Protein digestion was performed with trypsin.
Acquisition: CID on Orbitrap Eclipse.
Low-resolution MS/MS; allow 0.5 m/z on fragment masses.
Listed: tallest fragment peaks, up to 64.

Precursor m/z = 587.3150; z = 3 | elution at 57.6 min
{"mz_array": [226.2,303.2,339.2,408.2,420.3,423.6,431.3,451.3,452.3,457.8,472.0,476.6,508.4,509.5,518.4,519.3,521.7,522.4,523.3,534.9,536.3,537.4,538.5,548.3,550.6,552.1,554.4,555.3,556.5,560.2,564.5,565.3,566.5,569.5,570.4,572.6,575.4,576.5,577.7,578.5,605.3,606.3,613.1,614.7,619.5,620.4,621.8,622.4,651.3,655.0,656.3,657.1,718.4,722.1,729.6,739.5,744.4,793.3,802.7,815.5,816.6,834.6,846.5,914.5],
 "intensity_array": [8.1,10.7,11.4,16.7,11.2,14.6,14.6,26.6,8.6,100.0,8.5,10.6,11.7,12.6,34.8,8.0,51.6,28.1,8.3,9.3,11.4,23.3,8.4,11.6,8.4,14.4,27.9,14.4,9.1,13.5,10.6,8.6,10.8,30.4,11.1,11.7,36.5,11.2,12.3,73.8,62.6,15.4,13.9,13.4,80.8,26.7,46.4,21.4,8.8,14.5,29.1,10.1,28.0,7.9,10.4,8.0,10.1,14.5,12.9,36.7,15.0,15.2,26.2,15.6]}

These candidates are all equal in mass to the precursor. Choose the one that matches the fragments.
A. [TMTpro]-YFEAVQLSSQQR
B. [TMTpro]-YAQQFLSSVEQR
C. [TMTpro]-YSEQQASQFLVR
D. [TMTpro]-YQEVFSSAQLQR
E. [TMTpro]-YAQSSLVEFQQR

A, namely [TMTpro]-YFEAVQLSSQQR.

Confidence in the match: confident
Fragment matches:
457.8	b5^2
578.5	b7^2
605.3	y5
521.7	b6^2
621.8	b8^2
815.5	b4
518.4	y4
569.5	b7-18^2
718.4	y6
846.5	y7
914.5	b5
606.3	y5+i
816.6	b4+i
431.3	y3
303.2	y2
729.6	b10^2
744.4	b3
519.3	y4+i